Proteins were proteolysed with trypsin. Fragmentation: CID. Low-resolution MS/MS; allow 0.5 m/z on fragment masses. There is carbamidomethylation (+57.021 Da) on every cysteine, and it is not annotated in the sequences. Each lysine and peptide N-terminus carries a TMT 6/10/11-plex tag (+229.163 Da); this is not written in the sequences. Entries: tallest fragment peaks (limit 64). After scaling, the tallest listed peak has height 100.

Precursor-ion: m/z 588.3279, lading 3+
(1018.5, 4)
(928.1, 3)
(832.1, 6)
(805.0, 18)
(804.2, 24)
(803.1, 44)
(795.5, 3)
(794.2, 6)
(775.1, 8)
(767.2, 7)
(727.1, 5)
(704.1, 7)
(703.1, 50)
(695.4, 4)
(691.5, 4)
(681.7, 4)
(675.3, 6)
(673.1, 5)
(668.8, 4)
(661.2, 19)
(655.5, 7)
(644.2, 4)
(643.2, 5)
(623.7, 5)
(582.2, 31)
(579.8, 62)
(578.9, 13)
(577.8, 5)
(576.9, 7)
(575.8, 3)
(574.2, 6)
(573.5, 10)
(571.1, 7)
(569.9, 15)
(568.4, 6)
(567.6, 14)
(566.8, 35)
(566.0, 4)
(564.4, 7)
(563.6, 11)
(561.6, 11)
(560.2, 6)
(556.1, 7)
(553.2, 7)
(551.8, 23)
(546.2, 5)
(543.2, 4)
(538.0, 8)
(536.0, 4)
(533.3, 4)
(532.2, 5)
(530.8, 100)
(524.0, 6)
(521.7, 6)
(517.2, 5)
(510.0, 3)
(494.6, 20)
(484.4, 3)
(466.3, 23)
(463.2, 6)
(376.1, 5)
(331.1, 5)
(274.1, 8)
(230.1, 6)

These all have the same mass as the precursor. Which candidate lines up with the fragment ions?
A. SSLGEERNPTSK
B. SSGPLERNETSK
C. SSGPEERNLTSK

Which one? A, SSLGEERNPTSK. Matched fragment ions of the b and y series: 15 for A, 4 for B and 3 for C.

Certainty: secure, 99%
Fragment ions: 463.2 y2; 466.3 y6^2; 494.6 b7^2; 517.2 b3; 530.8 y7^2; 551.8 b8^2; 556.1 b4-H2O; 574.2 b4; 582.2 precursor-H2O^3; 623.7 y9^2; 643.2 y4-H2O; 661.2 y4; 703.1 b5; 704.1 b5 13C; 775.1 y5; 832.1 b6